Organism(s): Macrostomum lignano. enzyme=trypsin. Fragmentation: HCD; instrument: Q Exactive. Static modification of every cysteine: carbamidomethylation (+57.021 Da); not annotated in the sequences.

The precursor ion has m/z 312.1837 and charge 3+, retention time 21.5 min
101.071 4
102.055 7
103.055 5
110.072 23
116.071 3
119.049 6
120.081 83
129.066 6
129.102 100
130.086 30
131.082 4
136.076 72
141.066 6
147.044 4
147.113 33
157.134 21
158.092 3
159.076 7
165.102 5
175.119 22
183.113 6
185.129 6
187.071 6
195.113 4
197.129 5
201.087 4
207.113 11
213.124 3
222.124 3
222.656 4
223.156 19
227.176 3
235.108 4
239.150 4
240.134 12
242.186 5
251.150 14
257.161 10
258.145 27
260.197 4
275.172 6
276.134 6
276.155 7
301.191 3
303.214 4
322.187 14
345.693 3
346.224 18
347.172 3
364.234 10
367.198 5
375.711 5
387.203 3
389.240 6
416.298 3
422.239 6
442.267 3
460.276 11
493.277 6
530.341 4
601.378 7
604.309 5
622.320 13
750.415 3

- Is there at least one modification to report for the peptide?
  Modifications to report: none.

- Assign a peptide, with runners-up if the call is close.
  ALKEAFQK - 99%

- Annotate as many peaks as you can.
  129.10 is y1-H2O | 120.08 is immonium F | 147.11 is y1 | 130.09 is y1-NH3 | 258.15 is y2-NH3 | 157.13 is a2 | 622.32 is y5 | 257.16 is y2-H2O | 102.06 is immonium E | 493.28 is y4 | 422.24 is y3 | 185.13 is b2 | 275.17 is y2 | 604.31 is y5-H2O | 375.71 is y6^2+ | 367.20 is y6-NH3^2+ | 101.07 is immonium Q | 213.12 is b4-NH3^2+ | 442.27 is b4 | 750.42 is y6 | 347.17 is internal AFQ

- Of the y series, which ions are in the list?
  y1, y2, y3, y4, y5 and y6.

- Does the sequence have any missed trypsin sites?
  1: after K3.

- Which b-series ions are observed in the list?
  b2 and b4.